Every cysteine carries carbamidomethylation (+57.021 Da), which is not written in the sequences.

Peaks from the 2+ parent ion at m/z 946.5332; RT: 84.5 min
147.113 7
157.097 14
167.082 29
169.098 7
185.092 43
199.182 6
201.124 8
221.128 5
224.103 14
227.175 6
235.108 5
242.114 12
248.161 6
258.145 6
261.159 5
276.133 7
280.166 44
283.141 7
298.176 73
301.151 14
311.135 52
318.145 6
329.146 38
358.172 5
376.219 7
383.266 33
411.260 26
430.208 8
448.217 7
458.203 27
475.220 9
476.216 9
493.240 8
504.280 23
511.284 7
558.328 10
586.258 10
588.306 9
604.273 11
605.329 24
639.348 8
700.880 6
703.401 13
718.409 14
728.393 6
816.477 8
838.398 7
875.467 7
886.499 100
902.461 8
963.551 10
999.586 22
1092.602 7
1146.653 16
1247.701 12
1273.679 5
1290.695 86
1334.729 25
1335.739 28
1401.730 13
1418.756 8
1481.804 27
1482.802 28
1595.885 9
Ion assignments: y1 at 147.11, a2 at 157.10, b2-H2O at 167.08, int PA at 169.10, b2 at 185.09, int LI-CO at 199.18, int SL at 201.12, int LI at 227.18, int FS at 235.11, y2 at 248.16, int IF at 261.16, b3-H2O at 280.17, int AQT-H2O at 283.14, b3 at 298.18, int AQT at 301.15, int TGAQ at 358.17, y3 at 376.22, a4 at 383.27, b4 at 411.26, y5 at 504.28, int PALTGA at 511.28, b5 at 558.33, y6 at 605.33, y7 at 718.41, b7-H2O at 728.39, b8-H2O at 875.47, y9 at 886.50, y10 at 999.59, y11 at 1146.65, y12 at 1247.70, y13 at 1334.73, y13 M+1 at 1335.74, y14 at 1481.80, y14 M+1 at 1482.80
Proposed sequence: PSLIFSTFLPALTGAQTK - confident
PTMs: none
Theoretical neutral mass: 1891.0455 Da
Precursor error: +3.4 ppm
Observed mass: 1891.052 Da

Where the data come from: The sample was digested using trypsin. Dissociation method: HCD.